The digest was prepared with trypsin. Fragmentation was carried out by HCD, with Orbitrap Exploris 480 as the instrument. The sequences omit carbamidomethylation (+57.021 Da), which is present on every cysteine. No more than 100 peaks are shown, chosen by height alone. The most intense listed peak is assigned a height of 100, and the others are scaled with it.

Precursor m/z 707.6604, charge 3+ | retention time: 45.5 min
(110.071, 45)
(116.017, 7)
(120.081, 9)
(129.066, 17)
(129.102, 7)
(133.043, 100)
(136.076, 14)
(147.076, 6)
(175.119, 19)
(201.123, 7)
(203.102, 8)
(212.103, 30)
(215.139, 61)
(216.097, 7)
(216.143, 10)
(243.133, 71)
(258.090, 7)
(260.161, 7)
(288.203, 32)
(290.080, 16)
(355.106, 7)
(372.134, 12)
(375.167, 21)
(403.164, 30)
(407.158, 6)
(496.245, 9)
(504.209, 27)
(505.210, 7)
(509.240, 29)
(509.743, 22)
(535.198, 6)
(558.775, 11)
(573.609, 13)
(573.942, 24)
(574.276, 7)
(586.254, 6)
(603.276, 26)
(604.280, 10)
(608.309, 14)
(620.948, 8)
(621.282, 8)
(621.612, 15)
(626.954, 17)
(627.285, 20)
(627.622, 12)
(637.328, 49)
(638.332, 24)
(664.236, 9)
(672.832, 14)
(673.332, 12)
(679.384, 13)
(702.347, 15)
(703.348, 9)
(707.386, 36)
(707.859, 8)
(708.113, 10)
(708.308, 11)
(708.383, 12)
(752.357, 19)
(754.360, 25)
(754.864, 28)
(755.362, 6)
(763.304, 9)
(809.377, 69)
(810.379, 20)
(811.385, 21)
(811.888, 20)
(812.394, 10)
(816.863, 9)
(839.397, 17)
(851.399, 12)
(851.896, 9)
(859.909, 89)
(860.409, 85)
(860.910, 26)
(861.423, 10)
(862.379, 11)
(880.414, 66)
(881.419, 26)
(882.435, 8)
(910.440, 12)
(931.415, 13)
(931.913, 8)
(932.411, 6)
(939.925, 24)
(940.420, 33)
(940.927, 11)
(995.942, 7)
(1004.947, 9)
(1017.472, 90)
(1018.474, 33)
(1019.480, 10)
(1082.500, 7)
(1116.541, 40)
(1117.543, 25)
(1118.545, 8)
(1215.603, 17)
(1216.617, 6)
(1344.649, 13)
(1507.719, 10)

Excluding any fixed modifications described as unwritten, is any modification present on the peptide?
Yes, specifically deamidation on N13.

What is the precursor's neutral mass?
It is 2119.959 Da, since (m/z − 1.00728) × 3 gives that value.

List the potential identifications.
1. IECPNYEVVHAGN[Deamidated]GYEIR, probability 0.99

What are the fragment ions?
110.071	H immonium
129.066	AG internal
133.043	C(cam) immonium
136.076	Y immonium
175.119	y_1
212.103	PN internal
215.139	a_2
216.143	a_2 isotope
243.133	b_2
258.090	CP internal
288.203	y_2
290.080	EC internal
372.134	CPN internal
375.167	a_3
403.164	b_3
407.158	NYE internal
504.209	PNYE internal
505.210	PNYE internal isotope
509.240	y_9^2+
509.743	y_9^2+ isotope
535.198	CPNY internal
558.775	y_10^2+
573.609	y_15^3+
573.942	y_15^3+ isotope
574.276	y_15^3+ 2nd isotope
603.276	PNYEV internal
604.280	PNYEV internal isotope
608.309	y_11^2+
626.954	y_16^3+
627.285	y_16^3+ isotope
627.622	y_16^3+ 2nd isotope
637.328	y_5
638.332	y_5 isotope
672.832	y_12^2+
673.332	y_12^2+ isotope
702.347	PNYEVV internal
703.348	PNYEVV internal isotope
752.357	y_6
754.360	y_13^2+
754.864	y_13^2+ isotope
755.362	y_13^2+ 2nd isotope
809.377	y_7
810.379	y_7 isotope
811.385	y_14^2+
811.888	y_14^2+ isotope
812.394	y_14^2+ 2nd isotope
851.399	y_15-NH3^2+
851.896	y_15-NH3^2+ isotope
859.909	y_15^2+
860.409	y_15^2+ isotope
860.910	y_15^2+ 2nd isotope
880.414	y_8
881.419	y_8 isotope
931.415	y_16-NH3^2+
931.913	y_16-NH3^2+ isotope
932.411	y_16-NH3^2+ 2nd isotope
939.925	y_16^2+
940.420	y_16^2+ isotope
940.927	y_16^2+ 2nd isotope
1017.472	y_9
1018.474	y_9 isotope
1019.480	y_9 2nd isotope
1116.541	y_10
1117.543	y_10 isotope
1118.545	y_10 2nd isotope
1215.603	y_11
1216.617	y_11 isotope
1344.649	y_12
1507.719	y_13